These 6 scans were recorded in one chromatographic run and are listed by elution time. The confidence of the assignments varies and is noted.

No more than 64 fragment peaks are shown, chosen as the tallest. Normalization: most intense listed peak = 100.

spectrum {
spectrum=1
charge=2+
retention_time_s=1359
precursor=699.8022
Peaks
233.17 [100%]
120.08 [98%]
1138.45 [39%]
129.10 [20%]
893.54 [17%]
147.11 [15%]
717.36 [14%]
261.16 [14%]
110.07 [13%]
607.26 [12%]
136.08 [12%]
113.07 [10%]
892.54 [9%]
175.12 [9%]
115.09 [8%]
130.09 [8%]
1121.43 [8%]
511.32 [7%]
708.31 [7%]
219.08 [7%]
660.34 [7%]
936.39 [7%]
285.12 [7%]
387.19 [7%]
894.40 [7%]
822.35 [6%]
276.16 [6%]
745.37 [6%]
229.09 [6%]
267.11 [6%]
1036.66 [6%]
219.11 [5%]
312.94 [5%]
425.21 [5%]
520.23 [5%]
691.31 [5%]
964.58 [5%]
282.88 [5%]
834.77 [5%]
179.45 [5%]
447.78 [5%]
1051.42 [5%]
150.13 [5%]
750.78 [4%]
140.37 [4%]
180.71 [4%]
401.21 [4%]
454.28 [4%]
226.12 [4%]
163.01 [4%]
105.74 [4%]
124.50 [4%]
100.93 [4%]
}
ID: FISDNNTSDEEK
Est. probability: 99%
Also possible: none in contention
Molecular formula: C57H87N15O26 | Share of listed intensity explained: 60% | Precursor neutral mass: 1397.590 Da | Order taken from the database: F1-I2, D9-E10
Fragment annotation:
y(1)	147.11
y(2)	276.16
y(4)	520.23
y(5)	607.26
y(6)	708.31
y(7)	822.35
y(8)	936.39
y(9)	1051.42
y(10)	1138.45
b(2)	261.16
y(1)-H2O	129.10
y(1)-NH3	130.09
y(3)-H2O	387.19
y(10)-NH3	1121.43
a(2)	233.17
int NN	229.09
F immonium	120.08

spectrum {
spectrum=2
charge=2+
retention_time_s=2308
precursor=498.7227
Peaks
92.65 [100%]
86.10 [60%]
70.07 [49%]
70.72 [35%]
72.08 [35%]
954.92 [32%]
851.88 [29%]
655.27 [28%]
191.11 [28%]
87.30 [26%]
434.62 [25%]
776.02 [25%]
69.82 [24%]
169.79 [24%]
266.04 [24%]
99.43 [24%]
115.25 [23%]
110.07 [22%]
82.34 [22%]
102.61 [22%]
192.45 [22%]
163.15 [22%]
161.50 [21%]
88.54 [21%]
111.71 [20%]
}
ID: ANRDYDDK
Est. probability: 60%
Also possible: none in contention
Precursor neutral mass: 995.431 Da
Fragment annotation:
y(5)	655.27

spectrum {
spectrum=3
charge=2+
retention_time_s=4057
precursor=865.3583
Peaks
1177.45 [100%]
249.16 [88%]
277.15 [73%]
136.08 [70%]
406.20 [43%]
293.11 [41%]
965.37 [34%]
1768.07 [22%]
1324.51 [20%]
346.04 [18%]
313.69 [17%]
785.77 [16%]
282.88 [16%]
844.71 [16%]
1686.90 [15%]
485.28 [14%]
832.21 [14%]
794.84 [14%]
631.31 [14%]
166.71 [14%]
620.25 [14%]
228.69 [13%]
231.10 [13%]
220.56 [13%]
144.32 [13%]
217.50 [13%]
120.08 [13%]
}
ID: IYEFPDTEDDEDNK
Est. probability: 90%
Also possible: none in contention
Molecular formula: C74H104N16O32 | Share of listed intensity explained: 68% | Precursor neutral mass: 1728.702 Da | Order taken from the database: I1-Y2, P5-D6, T7-D9, D10-K14
Fragment annotation:
y(5)	620.25
y(8)	965.37
y(10)	1177.45
y(11)	1324.51
b(2)	277.15
b(3)	406.20
a(2)	249.16
int TE	231.10
int YE	293.11
F immonium	120.08
Y immonium	136.08

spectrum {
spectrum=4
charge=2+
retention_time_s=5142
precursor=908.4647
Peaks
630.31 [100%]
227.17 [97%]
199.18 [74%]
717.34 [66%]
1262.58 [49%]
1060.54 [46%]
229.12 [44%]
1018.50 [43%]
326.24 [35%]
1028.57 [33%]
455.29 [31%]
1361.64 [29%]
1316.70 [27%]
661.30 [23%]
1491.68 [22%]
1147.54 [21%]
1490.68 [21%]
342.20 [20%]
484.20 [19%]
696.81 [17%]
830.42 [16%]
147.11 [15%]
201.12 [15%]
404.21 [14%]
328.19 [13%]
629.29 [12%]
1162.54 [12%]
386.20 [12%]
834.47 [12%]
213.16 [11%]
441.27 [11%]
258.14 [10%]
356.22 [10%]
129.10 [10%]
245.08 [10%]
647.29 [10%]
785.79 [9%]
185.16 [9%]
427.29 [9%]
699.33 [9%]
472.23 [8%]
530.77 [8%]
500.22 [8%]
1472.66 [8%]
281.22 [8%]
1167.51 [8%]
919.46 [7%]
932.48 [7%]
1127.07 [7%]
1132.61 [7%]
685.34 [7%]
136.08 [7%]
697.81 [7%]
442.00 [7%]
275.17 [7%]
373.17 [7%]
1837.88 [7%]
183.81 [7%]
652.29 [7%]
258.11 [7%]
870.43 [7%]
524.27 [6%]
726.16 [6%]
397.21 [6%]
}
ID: LLVEVDESTLSPEEQK
Est. probability: 99%
Also possible: none in contention
Molecular formula: C78H130N18O31 | Share of listed intensity explained: 70% | Precursor neutral mass: 1814.915 Da | Order taken from the database: S8-T9, P12-E13
Fragment annotation:
y(1)	147.11
y(2)	275.17
y(3)	404.21
y(5)	630.31
y(6)	717.34
y(7)	830.42
y(9)	1018.50
y(10)	1147.54
y(11)	1262.58
y(12)	1361.64
y(13)	1490.68
b(2)	227.17
b(3)	326.24
b(4)	455.29
y(1)-H2O	129.10
y(2)-NH3	258.14
y(3)-H2O	386.20
y(6)-H2O	699.33
y(13)-H2O	1472.66
a(2)	199.18
a(4)	427.29
int LV-CO	185.16
int LS	201.12
int LV	213.16
int VE	229.12
int DE	245.08
int EQ	258.11
int VEV	328.19
int LVE	342.20
int LVEV	441.27
int PEEQ	484.20
y(13) 13C	1491.68

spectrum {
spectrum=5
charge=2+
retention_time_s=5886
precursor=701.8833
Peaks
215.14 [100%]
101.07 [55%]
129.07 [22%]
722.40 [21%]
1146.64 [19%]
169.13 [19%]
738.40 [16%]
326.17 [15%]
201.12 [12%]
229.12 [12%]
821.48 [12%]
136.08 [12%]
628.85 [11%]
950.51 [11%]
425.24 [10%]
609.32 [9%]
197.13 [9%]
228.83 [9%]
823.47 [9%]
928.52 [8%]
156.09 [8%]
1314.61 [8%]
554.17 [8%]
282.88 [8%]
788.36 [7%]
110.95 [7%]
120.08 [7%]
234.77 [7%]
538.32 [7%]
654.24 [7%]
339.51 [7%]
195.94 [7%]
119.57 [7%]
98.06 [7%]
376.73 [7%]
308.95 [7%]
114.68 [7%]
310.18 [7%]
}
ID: QQFLSRVPHYK
Est. probability: 60%
Also possible: none in contention
Precursor neutral mass: 1401.752 Da
Fragment annotation:
y(2)	310.18
y(9)	1146.64
y(10)-H2O++	628.85
a(1)	101.07
F immonium	120.08
Y immonium	136.08

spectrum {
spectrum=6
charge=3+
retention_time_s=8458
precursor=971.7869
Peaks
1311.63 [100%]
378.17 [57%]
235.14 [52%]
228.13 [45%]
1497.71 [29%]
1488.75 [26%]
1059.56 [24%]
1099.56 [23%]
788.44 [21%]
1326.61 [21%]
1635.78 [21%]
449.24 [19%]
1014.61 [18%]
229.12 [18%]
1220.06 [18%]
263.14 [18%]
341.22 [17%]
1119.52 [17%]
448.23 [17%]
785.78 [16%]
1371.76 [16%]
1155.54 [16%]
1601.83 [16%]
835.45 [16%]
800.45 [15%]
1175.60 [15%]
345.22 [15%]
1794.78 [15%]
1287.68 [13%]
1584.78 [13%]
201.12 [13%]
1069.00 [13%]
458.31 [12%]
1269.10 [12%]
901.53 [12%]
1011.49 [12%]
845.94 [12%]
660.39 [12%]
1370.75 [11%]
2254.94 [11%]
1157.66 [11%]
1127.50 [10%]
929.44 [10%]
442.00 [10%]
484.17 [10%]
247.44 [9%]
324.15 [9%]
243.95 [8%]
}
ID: VYDVEATDLLC(cam)HWPDTYNFINTAR
Est. probability: 90%
Also possible: none in contention
Molecular formula: C131H189N33O41S | Share of listed intensity explained: 34% | Precursor neutral mass: 2912.339 Da | Order taken from the database: V1-Y2, V4-L10, C11-H12, P14-D15, T16-Y17, N18-R24
Fragment annotation:
y(7)	835.45
y(9)	1099.56
y(11)	1311.63
y(12)	1497.71
y(14)	1794.78
b(2)	263.14
b(3)	378.17
a(2)	235.14
int C(cam)HW	484.17
Apparently also in the isolation window: LNIISNLDC(cam)VNEVIGIR, charge 2, m/z 971.53; its peaks: b(2) 228.13, b(3) 341.22, y(3) 345.22, y(4) 458.31, y(9) 1059.56, y(11) 1287.68, y(13) 1488.75, y(14) 1601.83

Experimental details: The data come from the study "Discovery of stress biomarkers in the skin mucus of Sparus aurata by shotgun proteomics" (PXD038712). Origin (species): Sparus aurata. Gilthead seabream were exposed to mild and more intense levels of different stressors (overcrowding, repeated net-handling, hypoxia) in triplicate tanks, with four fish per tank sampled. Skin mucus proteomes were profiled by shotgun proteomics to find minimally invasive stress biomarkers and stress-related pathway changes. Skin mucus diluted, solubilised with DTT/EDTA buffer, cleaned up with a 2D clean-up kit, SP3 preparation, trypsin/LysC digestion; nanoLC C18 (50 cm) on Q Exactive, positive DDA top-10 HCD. Experimental condition: material: skin mucus; treatment: hypoxia. Proteins were subjected to digestion with trypsin. Acquisition was done on Q Exactive.